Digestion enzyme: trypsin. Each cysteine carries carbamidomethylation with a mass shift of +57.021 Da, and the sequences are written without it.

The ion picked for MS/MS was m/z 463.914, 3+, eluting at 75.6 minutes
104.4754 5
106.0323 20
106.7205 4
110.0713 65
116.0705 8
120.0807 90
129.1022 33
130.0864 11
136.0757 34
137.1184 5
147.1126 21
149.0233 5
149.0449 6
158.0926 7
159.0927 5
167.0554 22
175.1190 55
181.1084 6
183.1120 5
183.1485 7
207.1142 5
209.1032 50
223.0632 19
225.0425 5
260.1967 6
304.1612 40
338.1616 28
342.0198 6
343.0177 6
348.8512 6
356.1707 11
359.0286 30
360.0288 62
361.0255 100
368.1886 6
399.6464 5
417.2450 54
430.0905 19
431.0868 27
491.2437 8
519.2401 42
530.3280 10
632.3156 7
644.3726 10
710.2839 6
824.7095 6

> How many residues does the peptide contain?
It has 11 residues.

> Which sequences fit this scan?
HAFYLNNLIER
Estimated probability: 99%
Other candidates: none close

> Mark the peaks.
F immonium (120.08), H immonium (110.07), y1 (175.12), y3 (417.25), b2 (209.10), y2 (304.16), Y immonium (136.08), b3-H2O (338.16), b3 (356.17), y5 (644.37), y4 (530.33), b5 (632.32), y1-NH3 (158.09), a2 (181.11)

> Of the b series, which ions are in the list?
b2, b3 and b5.